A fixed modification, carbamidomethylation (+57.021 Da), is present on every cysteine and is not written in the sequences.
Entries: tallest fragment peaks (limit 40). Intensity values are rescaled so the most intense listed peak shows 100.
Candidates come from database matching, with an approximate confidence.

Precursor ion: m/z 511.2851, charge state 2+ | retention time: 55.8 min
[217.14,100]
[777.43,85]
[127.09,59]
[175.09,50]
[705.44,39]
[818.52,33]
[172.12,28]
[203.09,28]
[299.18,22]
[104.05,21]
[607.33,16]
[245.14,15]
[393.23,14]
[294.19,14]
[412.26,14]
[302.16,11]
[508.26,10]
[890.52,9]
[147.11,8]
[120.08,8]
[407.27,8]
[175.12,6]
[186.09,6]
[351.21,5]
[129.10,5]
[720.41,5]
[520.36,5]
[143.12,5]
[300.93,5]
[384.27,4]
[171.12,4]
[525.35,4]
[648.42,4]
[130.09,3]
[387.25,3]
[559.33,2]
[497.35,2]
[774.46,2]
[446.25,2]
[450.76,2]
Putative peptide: MIGLVDAFR (near certain)
Modifications: none; Theoretical neutral mass: 1020.5426 Da; Error: +12.7 ppm; Intensity explained: 46%; From protein: Heat-inducible transcription repressor HrcA (hrcA, A0A5F0N0W3); Residues: 321-329; Organism: Carnobacterium divergens; Stretches of unproven order: A7-F8
What each peak is:
[217.14,100] = a2
[777.43,85] = y7
[127.09,59] = unknown
[175.09,50] = unknown
[705.44,39] = unknown
[818.52,33] = unknown
[172.12,28] = unknown
[203.09,28] = unknown
[299.18,22] = unknown
[104.05,21] = imm. M
[607.33,16] = y5
[245.14,15] = b2
[393.23,14] = y3
[294.19,14] = unknown
[412.26,14] = unknown
[302.16,11] = b3
[508.26,10] = y4
[890.52,9] = y8
[147.11,8] = unknown
[120.08,8] = imm. F
[407.27,8] = unknown
[175.12,6] = y1
[186.09,6] = unknown
[351.21,5] = unknown
[129.10,5] = unknown
[720.41,5] = y6
[520.36,5] = unknown
[143.12,5] = int(IG-CO)
[300.93,5] = unknown
[384.27,4] = unknown
[171.12,4] = int(IG)
[525.35,4] = unknown
[648.42,4] = unknown
[130.09,3] = unknown
[387.25,3] = unknown
[559.33,2] = unknown
[497.35,2] = unknown
[774.46,2] = unknown
[446.25,2] = unknown
[450.76,2] = unknown
Apparently also in the isolation window: AMIGQLIFK (2+, m/z 510.80): y1 at 147.11, b2 at 203.09, y2 at 294.19, y3 at 407.27, y4 at 520.36, y5 at 648.42, y6 at 705.44, y7 at 818.52

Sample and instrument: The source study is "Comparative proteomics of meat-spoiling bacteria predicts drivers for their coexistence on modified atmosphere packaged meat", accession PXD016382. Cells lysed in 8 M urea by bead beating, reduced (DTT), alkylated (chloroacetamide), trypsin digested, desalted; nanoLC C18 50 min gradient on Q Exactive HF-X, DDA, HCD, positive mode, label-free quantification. Sample conditions: material: bacterial cells; medium: meat simulation medium; time: exponential growth phase. The protein sample was treated with trypsin for digestion. These are HCD spectra acquired on Q Exactive HF-X.